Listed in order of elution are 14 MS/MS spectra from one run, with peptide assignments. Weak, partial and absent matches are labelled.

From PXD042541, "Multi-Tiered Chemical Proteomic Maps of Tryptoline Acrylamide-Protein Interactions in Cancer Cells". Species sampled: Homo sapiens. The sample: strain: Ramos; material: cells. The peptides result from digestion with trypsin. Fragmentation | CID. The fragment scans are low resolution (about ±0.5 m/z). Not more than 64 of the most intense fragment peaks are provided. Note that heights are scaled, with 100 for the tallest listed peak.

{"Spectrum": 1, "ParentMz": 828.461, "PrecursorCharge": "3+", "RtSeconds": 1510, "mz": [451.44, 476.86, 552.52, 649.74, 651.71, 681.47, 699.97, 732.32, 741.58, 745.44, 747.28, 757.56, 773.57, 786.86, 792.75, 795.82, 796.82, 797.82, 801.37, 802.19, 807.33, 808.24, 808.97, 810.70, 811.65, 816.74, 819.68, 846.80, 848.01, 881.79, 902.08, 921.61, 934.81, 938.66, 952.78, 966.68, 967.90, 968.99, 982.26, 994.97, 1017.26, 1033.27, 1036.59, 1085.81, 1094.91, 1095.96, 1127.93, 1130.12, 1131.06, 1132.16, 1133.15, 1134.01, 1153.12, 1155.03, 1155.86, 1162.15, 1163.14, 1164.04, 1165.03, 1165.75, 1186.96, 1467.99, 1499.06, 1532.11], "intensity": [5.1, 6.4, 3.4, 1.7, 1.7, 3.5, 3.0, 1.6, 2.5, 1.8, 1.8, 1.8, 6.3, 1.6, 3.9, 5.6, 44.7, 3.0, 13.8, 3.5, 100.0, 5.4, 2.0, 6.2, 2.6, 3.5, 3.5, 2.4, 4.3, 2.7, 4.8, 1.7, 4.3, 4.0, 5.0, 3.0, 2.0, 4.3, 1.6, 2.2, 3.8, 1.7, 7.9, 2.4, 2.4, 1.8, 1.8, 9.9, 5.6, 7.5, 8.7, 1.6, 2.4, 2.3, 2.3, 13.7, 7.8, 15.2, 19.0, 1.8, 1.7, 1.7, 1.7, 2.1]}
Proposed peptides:
1. (tmtpro)-NTK(tmtpro)PM(ox)TTFQEETK(tmtpro) (0.90)
Modified residues: a TMTpro tag on the N-terminus, a TMTpro tag on K3, oxidation on M5 and a TMTpro tag on K13; Calculated mass: 2482.3559 Da; Explained intensity: 14%; Cleavages seen: 7 of 12; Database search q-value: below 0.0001; Observed mass: 2482.361 Da
Peak labels: y1 (451.44); y2 (552.52); y3 (681.47); b7²⁺ (699.97); b8²⁺ (773.57); y4 (810.70); y4+i (811.65); b10²⁺ (902.08); b3-H2O (934.81); y5 (938.66); b3 (952.78); b11²⁺ (966.68); b12²⁺ (1017.26); y6 (1085.81)

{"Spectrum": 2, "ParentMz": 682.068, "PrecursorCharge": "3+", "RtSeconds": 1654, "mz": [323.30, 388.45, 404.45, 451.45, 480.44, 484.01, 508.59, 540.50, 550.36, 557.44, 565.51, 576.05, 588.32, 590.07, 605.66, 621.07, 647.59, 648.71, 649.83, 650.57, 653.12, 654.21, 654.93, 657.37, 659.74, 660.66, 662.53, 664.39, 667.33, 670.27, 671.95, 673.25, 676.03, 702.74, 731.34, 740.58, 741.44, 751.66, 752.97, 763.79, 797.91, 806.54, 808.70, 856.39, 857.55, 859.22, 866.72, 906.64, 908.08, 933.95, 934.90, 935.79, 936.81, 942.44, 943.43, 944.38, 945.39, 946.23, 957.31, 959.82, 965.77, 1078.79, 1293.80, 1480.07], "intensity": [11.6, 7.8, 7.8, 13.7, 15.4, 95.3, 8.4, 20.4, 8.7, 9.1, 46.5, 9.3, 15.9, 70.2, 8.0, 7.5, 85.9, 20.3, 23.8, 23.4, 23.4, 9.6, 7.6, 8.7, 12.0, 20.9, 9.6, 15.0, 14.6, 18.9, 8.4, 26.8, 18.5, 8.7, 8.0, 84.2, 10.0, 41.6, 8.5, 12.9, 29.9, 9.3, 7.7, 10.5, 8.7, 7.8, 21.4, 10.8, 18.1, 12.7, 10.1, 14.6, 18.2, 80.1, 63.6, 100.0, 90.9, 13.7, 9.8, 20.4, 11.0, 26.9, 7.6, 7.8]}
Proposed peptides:
1. (tmtpro)-K(tmtpro)NDLVDADNK(tmtpro) (0.99)
Modified residues: a TMTpro tag on the N-terminus, a TMTpro tag on K1 and a TMTpro tag on K10; Calculated mass: 2043.1782 Da; Explained intensity: 31%; Cleavages seen: 6 of 9; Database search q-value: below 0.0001; Observed mass: 2043.182 Da
Peak labels: y1 (451.45); y2 (565.51); b5²⁺ (590.07); b6²⁺ (647.59); y3-H2O (662.53); b8²⁺ (740.58); y4 (751.66); b9²⁺ (797.91); y5 (866.72); y6 (965.77); y7 (1078.79); b6 (1293.80); b8 (1480.07)

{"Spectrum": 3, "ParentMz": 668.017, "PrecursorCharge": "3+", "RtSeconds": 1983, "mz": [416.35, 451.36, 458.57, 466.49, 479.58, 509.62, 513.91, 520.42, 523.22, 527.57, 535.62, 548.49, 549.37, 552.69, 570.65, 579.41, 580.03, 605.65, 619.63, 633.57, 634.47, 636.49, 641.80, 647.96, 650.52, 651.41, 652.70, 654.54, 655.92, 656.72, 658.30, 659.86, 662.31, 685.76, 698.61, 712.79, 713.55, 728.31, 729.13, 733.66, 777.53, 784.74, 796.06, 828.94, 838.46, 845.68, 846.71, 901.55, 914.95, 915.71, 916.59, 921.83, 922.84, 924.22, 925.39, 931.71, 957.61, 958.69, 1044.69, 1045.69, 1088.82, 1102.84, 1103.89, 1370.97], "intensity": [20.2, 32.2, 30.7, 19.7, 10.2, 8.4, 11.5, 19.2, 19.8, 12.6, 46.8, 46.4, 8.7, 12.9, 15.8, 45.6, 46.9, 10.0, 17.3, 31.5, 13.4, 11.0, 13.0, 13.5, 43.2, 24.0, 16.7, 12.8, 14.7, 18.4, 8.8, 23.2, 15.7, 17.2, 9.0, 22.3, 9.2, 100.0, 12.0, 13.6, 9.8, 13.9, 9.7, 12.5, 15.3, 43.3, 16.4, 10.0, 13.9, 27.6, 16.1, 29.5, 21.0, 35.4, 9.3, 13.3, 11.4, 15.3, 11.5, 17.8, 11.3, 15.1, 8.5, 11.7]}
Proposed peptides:
1. (tmtpro)-SQLPDLSGPHSYSPGR (0.99)
Modified residues: a TMTpro tag on the N-terminus; Calculated mass: 2001.0240 Da; Explained intensity: 26%; Cleavages seen: 8 of 15; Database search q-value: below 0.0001; Observed mass: 2001.029 Da
Peak labels: y4 (416.35); y9²⁺ (479.58); b2 (520.42); y5 (579.41); b3 (633.57); b3+i (634.47); precursor-H2O³⁺ (662.31); y13²⁺ (685.76); b11²⁺ (712.79); b5 (845.68); b5+i (846.71); y9 (957.61); b6 (958.69); y10 (1044.69); b7 (1045.69); b8 (1102.84); b8+i (1103.89)

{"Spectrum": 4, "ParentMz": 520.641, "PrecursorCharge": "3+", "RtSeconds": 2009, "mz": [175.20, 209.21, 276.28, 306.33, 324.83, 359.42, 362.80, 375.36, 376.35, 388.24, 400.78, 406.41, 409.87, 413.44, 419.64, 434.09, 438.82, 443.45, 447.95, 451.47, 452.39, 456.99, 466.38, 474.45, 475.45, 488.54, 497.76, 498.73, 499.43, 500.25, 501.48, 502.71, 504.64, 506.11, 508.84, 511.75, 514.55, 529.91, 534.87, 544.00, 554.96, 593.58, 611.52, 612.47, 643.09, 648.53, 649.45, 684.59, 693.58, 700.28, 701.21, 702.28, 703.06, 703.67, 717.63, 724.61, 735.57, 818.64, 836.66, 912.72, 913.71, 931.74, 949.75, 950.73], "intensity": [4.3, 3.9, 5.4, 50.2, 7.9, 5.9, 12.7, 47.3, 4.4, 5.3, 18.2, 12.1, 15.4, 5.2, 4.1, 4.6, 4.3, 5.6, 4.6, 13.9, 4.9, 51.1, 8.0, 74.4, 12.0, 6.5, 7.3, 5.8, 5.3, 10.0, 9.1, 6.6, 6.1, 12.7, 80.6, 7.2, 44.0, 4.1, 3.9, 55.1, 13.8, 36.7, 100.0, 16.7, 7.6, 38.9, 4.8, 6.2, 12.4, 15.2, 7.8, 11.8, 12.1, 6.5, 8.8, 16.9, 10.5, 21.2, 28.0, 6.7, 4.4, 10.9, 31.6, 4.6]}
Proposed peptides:
1. (tmtpro)-TIESTIHVVTR (0.99)
Modified residues: a TMTpro tag on the N-terminus; Calculated mass: 1558.9003 Da; Explained intensity: 66%; Cleavages seen: 9 of 10; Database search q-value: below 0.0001; Observed mass: 1558.901 Da
Peak labels: y1 (175.20); y2 (276.28); y5²⁺ (306.33); y6²⁺ (362.80); y3 (375.36); y3+i (376.35); b1 (406.41); b5-H2O²⁺ (409.87); y7²⁺ (413.44); y8-H2O²⁺ (447.95); y8²⁺ (456.99); b6-H2O²⁺ (466.38); y4 (474.45); b7²⁺ (544.00); b8²⁺ (593.58); y5 (611.52); y5+i (612.47); b9²⁺ (643.09); b3 (648.53); b3+i (649.45); b10²⁺ (693.58); b4-H2O (717.63); y6 (724.61); b4 (735.57); b5-H2O (818.64); b5 (836.66); y8 (912.72); y8+i (913.71); b6-H2O (931.74); b6 (949.75); b6+i (950.73)

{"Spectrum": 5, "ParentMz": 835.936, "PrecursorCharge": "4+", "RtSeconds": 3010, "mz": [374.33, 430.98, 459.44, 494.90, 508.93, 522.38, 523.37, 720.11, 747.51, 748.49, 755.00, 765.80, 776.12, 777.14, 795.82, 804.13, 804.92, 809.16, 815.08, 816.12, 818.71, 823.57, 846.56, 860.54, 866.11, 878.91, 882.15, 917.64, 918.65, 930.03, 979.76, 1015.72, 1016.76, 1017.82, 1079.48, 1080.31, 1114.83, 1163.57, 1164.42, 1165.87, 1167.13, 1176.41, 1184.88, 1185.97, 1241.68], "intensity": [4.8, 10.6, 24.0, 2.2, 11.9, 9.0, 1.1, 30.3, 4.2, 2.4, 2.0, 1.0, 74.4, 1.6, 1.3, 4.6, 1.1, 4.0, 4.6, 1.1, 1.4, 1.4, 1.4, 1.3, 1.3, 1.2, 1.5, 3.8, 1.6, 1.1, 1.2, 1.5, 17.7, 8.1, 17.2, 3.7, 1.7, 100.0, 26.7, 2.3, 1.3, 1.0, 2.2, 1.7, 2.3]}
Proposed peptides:
1. (tmtpro)-GC(cam)PQLGVPAPPSEAPQPPEAHLPHSAAPAR (0.60)
Observed mass: 3339.715 Da
Peak labels: b4²⁺ (374.33); b5²⁺ (430.98); b6²⁺ (459.44); b7²⁺ (508.93); b2 (522.38); b2+i (523.37); y21³⁺ (720.11); b4 (747.51); b4+i (748.49); y23³⁺ (776.12); y24³⁺ (809.16); b6 (917.64); b6+i (918.65); b7 (1016.76); b7+i (1017.82); y21²⁺ (1079.48); y23²⁺ (1163.57); b9 (1184.88); b9+i (1185.97)

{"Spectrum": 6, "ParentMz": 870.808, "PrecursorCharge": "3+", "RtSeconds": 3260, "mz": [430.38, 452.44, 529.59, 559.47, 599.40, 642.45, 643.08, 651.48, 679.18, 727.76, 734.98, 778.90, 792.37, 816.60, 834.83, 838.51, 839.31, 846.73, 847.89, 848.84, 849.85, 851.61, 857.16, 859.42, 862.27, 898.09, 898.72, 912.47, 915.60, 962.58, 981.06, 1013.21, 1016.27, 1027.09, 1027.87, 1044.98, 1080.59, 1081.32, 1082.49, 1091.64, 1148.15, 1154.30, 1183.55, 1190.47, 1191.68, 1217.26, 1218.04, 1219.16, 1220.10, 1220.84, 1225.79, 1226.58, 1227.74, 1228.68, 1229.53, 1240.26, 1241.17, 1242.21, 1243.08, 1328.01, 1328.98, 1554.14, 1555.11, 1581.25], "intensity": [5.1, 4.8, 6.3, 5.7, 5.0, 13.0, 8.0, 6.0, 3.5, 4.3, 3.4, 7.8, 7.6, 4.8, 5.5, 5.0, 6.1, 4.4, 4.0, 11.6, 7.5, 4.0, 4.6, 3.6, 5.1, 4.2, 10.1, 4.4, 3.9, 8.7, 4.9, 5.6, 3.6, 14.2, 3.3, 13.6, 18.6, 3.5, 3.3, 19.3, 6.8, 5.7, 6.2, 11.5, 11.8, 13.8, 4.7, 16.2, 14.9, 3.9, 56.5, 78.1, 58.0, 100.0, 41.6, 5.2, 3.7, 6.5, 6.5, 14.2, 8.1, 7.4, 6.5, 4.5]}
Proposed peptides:
1. (tmtpro)-FAGAHLRPEGQNLVQEELAAR (0.99)
Modified residues: a TMTpro tag on the N-terminus; Calculated mass: 2609.3999 Da; Explained intensity: 10%; Cleavages seen: 10 of 20; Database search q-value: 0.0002; Observed mass: 2609.402 Da
Peak labels: y4 (430.38); b1 (452.44); y5 (559.47); b9²⁺ (642.45); b4 (651.48); b11²⁺ (734.98); y7 (816.60); b13²⁺ (848.84); b14²⁺ (898.09); y8 (915.60); y18²⁺ (1016.27); y19²⁺ (1044.98)

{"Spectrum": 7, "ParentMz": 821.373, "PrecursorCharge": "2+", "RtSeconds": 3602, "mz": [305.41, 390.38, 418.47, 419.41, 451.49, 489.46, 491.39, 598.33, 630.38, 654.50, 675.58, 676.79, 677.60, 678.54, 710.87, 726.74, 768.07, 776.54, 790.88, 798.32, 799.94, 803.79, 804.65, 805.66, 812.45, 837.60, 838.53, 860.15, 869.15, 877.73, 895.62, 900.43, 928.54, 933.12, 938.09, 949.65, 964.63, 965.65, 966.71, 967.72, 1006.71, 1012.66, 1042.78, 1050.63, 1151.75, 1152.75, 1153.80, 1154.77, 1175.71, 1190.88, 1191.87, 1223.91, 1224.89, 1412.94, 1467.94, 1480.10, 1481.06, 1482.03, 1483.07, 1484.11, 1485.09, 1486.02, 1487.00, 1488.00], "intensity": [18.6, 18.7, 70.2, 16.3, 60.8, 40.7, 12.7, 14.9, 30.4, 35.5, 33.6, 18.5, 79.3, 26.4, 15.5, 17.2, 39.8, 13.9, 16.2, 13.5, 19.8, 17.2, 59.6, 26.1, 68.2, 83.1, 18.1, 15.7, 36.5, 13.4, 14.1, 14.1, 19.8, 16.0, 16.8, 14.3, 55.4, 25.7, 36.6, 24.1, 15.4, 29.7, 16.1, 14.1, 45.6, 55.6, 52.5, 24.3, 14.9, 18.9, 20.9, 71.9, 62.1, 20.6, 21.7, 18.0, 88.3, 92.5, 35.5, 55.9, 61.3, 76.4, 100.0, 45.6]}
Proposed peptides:
1. (tmtpro)-WTC(cam)MEYYER (0.90)
Modified residues: a TMTpro tag on the N-terminus and carbamidomethylation on C3; Calculated mass: 1640.7288 Da; Explained intensity: 8%; Cleavages seen: 4 of 8; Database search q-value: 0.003; Observed mass: 1640.731 Da
Peak labels: b1 (491.39); y4 (630.38); precursor-H2O²⁺ (812.45); b5 (1012.66); y7 (1050.63); b6 (1175.71)

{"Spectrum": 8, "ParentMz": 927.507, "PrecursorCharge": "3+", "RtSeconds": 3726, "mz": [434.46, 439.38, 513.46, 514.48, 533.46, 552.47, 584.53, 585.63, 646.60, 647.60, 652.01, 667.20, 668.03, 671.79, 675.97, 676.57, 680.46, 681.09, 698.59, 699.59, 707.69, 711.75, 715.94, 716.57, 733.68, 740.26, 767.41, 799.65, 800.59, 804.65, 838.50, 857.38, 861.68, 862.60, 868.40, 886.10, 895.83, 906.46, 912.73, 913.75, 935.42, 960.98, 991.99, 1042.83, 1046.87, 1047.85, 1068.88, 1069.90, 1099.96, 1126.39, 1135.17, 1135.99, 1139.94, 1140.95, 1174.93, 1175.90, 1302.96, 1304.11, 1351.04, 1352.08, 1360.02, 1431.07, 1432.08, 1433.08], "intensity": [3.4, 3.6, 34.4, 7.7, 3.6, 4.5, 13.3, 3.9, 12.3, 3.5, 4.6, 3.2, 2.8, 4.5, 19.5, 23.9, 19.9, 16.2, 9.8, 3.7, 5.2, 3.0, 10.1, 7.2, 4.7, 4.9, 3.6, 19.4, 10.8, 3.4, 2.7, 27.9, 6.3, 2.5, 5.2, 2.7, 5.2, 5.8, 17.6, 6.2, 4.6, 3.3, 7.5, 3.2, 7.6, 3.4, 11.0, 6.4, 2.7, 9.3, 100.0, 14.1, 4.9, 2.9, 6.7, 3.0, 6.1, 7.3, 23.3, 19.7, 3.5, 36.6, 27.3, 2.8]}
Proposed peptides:
1. (tmtpro)-EVLSQGQQQGAPNAGVITNAPLQR (0.99)
Modified residues: a TMTpro tag on the N-terminus; Calculated mass: 2779.4901 Da; Explained intensity: 58%; Cleavages seen: 16 of 23; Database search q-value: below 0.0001; Observed mass: 2779.499 Da
Peak labels: b1 (434.46); y4 (513.46); y4+i (514.48); b2 (533.46); y5 (584.53); y5+i (585.63); b3 (646.60); b3+i (647.60); y13²⁺ (675.97); b10²⁺ or y6-H2O (680.46); y6 (698.59); y6+i (699.59); y14²⁺ (711.75); b4 (733.68); y15²⁺ (740.26); y7 (799.65); y7+i (800.59); b14²⁺ (857.38); b5 (861.68); b5+i (862.60); y8 (912.73); y8+i (913.75); b7 (1046.87); b7+i (1047.85); y10 (1068.88); y10+i (1069.90); y11 (1139.94); y11+i (1140.95); b9 (1302.96); y13 (1351.04); y13+i (1352.08); b10 (1360.02); b11 (1431.07); b11+i (1432.08)

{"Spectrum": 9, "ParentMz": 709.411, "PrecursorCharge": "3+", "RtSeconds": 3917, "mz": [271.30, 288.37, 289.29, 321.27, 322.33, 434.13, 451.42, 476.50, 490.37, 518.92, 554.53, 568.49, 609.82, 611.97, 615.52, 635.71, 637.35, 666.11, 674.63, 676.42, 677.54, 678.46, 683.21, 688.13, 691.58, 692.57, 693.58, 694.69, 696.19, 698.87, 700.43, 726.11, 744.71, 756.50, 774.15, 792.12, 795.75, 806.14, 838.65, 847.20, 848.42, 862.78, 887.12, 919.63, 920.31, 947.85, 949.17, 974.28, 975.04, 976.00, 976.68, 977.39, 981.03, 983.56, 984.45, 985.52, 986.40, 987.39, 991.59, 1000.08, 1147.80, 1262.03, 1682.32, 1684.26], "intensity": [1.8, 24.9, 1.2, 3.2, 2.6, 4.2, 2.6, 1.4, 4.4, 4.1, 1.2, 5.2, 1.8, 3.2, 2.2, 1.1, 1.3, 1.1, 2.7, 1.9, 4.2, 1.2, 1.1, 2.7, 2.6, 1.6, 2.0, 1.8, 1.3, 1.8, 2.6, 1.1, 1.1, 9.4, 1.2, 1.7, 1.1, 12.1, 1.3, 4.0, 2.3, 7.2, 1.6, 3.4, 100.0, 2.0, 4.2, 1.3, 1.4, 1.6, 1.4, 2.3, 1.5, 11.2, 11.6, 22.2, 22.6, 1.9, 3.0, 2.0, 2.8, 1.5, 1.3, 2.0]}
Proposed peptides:
1. (tmtpro)-EK(tmtpro)LGVSC(cam)EVIDLR (0.99)
Modified residues: a TMTpro tag on the N-terminus, a TMTpro tag on K2 and carbamidomethylation on C7; Calculated mass: 2125.2062 Da; Explained intensity: 54%; Cleavages seen: 9 of 12; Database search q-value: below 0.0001; Observed mass: 2125.211 Da
Peak labels: y2 (288.37); b3²⁺ (490.37); b4²⁺ (518.92); b5²⁺ (568.49); b6²⁺ (611.97); y5 (615.52); b8²⁺ (756.50); b9²⁺ (806.14); y12²⁺ (847.20); b10²⁺ (862.78); b11²⁺ (920.31); y8 (991.59); y10 (1147.80)

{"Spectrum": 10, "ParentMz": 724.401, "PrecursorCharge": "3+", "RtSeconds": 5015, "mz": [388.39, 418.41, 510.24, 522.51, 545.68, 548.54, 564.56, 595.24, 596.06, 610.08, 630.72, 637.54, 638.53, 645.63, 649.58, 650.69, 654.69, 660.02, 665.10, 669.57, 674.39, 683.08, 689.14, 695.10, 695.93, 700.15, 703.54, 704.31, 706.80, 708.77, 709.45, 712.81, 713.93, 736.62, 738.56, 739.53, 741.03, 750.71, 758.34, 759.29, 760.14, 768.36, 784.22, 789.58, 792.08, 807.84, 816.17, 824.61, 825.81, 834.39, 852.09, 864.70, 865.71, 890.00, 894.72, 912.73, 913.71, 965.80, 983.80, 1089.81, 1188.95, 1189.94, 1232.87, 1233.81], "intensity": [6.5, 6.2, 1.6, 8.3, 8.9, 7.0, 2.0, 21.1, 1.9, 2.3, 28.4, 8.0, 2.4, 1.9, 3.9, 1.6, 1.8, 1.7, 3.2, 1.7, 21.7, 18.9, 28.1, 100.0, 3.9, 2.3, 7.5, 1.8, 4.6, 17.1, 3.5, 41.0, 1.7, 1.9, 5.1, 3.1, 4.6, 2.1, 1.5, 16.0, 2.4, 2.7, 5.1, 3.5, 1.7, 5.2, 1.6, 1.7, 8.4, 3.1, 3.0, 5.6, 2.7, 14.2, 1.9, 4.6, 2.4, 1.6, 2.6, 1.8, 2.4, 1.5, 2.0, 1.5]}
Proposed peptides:
1. (tmtpro)-LPSDFPGAVASSTDK(tmtpro)A (0.90)
Modified residues: a TMTpro tag on the N-terminus and a TMTpro tag on K15; Calculated mass: 2170.1767 Da; Explained intensity: 31%; Cleavages seen: 8 of 15; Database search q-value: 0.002; Observed mass: 2170.181 Da
Peak labels: b1 (418.41); y2 (522.51); b8²⁺ (545.68); b9²⁺ (595.24); b10²⁺ (630.72); y3 (637.54); y3+i (638.53); b11-H2O²⁺ (665.10); b12-H2O²⁺ (708.77); y4 (738.56); y4+i (739.53); b13-H2O²⁺ (759.29); b14²⁺ (825.81); b5 (864.70); b5+i (865.71); y6 (912.73); y6+i (913.71); y7 (983.80)

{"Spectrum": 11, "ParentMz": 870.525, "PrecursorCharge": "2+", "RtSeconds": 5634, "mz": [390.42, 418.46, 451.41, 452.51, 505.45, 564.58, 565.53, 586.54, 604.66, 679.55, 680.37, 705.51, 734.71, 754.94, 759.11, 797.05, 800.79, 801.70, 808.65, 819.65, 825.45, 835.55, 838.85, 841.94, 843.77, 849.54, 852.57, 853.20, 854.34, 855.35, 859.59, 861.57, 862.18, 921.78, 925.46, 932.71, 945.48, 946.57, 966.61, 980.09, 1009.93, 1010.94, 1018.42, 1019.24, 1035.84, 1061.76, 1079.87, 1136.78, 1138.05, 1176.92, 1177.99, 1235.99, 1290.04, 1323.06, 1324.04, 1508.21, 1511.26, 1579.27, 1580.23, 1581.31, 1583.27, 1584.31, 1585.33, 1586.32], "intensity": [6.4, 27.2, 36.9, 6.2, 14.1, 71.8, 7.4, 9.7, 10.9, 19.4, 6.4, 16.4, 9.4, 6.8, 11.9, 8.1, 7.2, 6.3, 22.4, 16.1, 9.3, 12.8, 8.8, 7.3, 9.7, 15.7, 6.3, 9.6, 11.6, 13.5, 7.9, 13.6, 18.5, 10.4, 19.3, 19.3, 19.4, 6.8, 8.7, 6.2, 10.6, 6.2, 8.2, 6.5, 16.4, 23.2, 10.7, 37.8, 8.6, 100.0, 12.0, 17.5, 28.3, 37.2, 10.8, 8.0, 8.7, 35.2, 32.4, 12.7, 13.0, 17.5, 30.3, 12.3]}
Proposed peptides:
1. (tmtpro)-LSVTNLEDLK(tmtpro) (0.99)
Modified residues: a TMTpro tag on the N-terminus and a TMTpro tag on K10; Calculated mass: 1739.0326 Da; Explained intensity: 54%; Cleavages seen: 9 of 9; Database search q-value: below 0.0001; Observed mass: 1739.035 Da
Peak labels: a1 (390.42); b1 (418.46); y1 (451.41); y1+i (452.51); b2 (505.45); y2 (564.58); y2+i (565.53); b3-H2O (586.54); b3 (604.66); y3 (679.55); y3+i (680.37); b4 (705.51); y4 (808.65); b5 (819.65); precursor-H2O²⁺ (861.57); y5 (921.78); b6 (932.71); y6 (1035.84); b7 (1061.76); y7 (1136.78); b8 (1176.92); b8+i (1177.99); y8 (1235.99); y9 (1323.06); y9+i (1324.04)

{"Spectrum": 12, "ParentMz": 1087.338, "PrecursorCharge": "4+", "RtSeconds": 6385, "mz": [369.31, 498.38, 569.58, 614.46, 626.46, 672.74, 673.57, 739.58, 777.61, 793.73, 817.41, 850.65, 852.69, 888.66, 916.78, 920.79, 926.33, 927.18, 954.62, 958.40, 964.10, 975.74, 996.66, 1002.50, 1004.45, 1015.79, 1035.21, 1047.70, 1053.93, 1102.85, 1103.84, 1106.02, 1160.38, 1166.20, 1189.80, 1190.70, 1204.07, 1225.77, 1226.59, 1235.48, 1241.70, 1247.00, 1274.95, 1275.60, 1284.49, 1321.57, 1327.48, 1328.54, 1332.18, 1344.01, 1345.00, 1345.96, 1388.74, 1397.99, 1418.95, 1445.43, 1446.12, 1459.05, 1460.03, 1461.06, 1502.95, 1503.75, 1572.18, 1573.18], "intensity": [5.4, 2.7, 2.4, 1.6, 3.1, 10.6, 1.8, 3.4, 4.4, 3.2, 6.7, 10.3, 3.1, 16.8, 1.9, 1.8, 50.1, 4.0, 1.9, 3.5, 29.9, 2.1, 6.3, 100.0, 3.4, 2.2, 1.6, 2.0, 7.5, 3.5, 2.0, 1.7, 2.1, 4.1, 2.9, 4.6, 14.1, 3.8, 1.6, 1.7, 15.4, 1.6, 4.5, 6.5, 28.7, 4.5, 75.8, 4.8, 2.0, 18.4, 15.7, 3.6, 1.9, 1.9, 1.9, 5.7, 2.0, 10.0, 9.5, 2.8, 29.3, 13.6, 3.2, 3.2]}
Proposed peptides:
1. (tmtpro)-K(tmtpro)REDAITQQNTIQNEAVNLLDPGSSYLLQEPPR (0.99)
Modified residues: a TMTpro tag on the N-terminus and a TMTpro tag on K1; Calculated mass: 4345.3163 Da; Explained intensity: 25%; Cleavages seen: 13 of 32; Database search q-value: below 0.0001; Observed mass: 4345.323 Da
Peak labels: y4 (498.38); b4²⁺ (569.58); y5 (626.46); y12²⁺ (672.74); y6 (739.58); y7 (852.69); b19³⁺ (926.33); b12²⁺ (1004.45); y8 (1015.79); y9 (1102.85); y9+i (1103.84); b17²⁺ (1274.95); b18²⁺ (1332.18); y12 (1344.01); y12+i (1345.00); y13 (1459.05); y13+i (1460.03); y14 (1572.18); y14+i (1573.18)

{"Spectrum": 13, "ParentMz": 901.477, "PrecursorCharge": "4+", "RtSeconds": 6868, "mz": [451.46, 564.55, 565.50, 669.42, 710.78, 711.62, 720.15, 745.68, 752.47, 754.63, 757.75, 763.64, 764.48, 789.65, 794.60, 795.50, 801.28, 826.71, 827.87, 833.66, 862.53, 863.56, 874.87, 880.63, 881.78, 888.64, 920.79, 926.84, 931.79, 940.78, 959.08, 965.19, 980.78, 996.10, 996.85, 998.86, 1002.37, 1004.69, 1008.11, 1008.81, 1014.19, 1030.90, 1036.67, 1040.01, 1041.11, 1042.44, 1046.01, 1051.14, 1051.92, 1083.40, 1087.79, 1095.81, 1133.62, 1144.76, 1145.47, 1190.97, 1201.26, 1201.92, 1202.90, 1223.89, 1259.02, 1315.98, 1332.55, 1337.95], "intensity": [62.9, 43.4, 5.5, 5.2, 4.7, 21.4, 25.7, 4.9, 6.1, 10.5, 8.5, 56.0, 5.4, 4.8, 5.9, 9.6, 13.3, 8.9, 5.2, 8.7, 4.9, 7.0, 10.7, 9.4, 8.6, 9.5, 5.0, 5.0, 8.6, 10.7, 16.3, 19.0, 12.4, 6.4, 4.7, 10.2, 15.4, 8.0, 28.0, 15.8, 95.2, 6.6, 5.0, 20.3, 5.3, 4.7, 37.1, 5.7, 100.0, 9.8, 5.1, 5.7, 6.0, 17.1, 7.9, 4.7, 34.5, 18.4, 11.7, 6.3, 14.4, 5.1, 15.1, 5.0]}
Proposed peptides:
1. (tmtpro)-EVNFSVDQNTSSENK(tmtpro)IDFNDFIK(tmtpro) (0.99)
Modified residues: a TMTpro tag on the N-terminus, a TMTpro tag on K15 and a TMTpro tag on K23; Calculated mass: 3601.8722 Da; Explained intensity: 44%; Cleavages seen: 16 of 22; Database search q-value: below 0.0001; Observed mass: 3601.879 Da
Peak labels: y1 (451.46); y2 (564.55); y2+i (565.50); y3 (711.62); b10²⁺ (720.15); b11-H2O²⁺ (754.63); b11²⁺ (763.64); b4 (794.60); y4 (826.71); y4+i (827.87); b13-H2O²⁺ (862.53); y9²⁺ (874.87); y5 (940.78); b6 (980.78); y12²⁺ (1040.01); y13²⁺ (1083.40); y6 (1087.79); b7 (1095.81); b15²⁺ (1144.76); y15²⁺ (1190.97); b16²⁺ (1201.26); b8 (1223.89); b17²⁺ (1259.02); y8 (1315.98); b18²⁺ (1332.55); b9 (1337.95)

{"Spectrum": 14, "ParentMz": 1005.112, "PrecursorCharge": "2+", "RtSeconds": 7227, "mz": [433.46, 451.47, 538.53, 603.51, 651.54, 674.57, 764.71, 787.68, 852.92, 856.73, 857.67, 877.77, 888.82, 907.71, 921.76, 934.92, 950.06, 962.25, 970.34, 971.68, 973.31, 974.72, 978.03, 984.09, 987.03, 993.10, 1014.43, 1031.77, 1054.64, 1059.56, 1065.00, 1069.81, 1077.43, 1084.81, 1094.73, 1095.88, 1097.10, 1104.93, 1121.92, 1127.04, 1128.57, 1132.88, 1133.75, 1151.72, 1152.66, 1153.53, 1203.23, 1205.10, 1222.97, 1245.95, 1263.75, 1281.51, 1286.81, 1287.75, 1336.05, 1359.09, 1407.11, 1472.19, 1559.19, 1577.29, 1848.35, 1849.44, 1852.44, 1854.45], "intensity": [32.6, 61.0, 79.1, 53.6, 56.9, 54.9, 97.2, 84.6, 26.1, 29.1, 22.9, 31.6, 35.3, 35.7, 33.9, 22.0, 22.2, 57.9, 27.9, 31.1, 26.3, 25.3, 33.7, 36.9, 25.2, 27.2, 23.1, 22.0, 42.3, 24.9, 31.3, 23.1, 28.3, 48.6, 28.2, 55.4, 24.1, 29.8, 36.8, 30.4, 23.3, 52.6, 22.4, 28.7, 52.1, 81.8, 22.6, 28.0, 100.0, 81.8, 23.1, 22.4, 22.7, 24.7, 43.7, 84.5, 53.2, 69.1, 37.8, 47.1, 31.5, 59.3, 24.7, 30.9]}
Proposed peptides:
1. (tmtpro)-QGLAITDEILLSK(tmtpro) (0.99)
Modified residues: a TMTpro tag on the N-terminus and a TMTpro tag on K13; Calculated mass: 2008.2065 Da; Explained intensity: 48%; Cleavages seen: 10 of 12; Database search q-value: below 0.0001; Observed mass: 2008.209 Da
Peak labels: b1 (433.46); y1 (451.47); y2 (538.53); b3 (603.51); y3 (651.54); b4 (674.57); y4 (764.71); b5 (787.68); y5 (877.77); b6 (888.82); y7-NH3 or a8 (1104.93); y7 (1121.92); b8 (1132.88); b8+i (1133.75); y8 (1222.97); b9 (1245.95); y9 (1336.05); b10 (1359.09); y10 (1407.11); b11 (1472.19); b12 (1559.19); y12 (1577.29)